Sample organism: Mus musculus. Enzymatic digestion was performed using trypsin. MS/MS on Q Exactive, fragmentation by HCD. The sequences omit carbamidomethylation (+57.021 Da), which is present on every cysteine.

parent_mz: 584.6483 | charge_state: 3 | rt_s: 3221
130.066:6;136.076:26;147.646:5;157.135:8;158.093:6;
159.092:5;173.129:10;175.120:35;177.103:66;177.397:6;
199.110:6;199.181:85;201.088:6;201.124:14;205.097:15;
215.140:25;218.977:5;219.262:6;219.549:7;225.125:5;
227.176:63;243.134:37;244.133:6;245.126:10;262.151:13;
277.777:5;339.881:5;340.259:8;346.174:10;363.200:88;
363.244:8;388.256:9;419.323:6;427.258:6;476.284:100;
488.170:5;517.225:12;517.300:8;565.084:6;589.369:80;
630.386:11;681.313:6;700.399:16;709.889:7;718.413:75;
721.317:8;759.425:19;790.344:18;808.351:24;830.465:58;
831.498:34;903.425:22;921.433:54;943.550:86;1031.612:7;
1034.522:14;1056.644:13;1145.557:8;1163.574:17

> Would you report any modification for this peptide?
No, there is none to report.

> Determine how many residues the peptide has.
A total of 16 residues.

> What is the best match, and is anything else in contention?
GFGSDKESILELITSR
Probability correct: 99%

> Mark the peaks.
* 175.120 = y1
* 262.151 = y2
* 363.200 = y3
* 476.284 = y4
* 589.369 = y5
* 718.413 = y6
* 831.498 = y7
* 1031.612 = y9
* 205.097 = b2
* 721.317 = b7
* 808.351 = b8
* 921.433 = b9
* 1034.522 = b10
* 1163.574 = b11
* 158.093 = y1-NH3
* 245.126 = y2-NH3
* 346.174 = y3-NH3
* 700.399 = y6-H2O
* 790.344 = b8-H2O
* 903.425 = b9-H2O
* 1145.557 = b11-H2O
* 177.103 = a2
* 173.129 = internal SI-CO
* 199.181 = internal IL-CO
* 201.124 = internal SI
* 215.140 = internal IT
* 225.125 = internal LE-H2O
* 227.176 = internal IL
* 243.134 = internal LE
* 244.133 = internal DK

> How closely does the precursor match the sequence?
The m/z should be 584.6440 in theory, so the error is +7.4 ppm.